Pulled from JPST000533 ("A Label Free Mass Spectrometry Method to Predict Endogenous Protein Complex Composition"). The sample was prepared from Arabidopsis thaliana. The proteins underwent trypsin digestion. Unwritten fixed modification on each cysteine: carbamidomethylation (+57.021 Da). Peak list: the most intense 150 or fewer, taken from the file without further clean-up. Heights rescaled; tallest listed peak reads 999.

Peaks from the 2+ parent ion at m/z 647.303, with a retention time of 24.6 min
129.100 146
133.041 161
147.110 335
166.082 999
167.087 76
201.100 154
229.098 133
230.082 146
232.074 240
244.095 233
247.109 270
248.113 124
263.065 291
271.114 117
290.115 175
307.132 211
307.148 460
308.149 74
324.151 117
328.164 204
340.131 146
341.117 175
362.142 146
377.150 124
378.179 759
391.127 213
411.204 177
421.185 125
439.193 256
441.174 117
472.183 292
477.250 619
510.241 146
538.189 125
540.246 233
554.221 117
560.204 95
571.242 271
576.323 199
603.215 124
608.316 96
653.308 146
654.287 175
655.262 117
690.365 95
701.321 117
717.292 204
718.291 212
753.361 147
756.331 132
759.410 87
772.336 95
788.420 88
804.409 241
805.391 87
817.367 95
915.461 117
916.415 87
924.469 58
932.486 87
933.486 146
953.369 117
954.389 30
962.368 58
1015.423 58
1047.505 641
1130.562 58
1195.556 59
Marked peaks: {"378.179": "y3", "1047.505": "y9", "477.250": "y4", "307.148": "y2", "147.110": "y1", "472.183": "b4-H2O", "247.109": "b2", "804.409": "y7", "540.246": "b5-CH4SO", "718.291": "b6", "328.164": "int. NNV", "576.323": "y5", "290.115": "y2-NH3", "654.287": "b6-CH4SO", "753.361": "b7-CH4SO", "362.142": "b3", "229.098": "b2-H2O", "690.365": "y6", "817.367": "b7", "916.415": "b8", "932.486": "y8", "308.149": "y2 M+1"}
Peptide: VM[Oxidation]DQNNVVACK - 99%
Formula: C51H88N16O19S2; Explained intensity: 44%; Neutral mass: 1292.591 Da; Order not fixed by the main ion series: V1-M2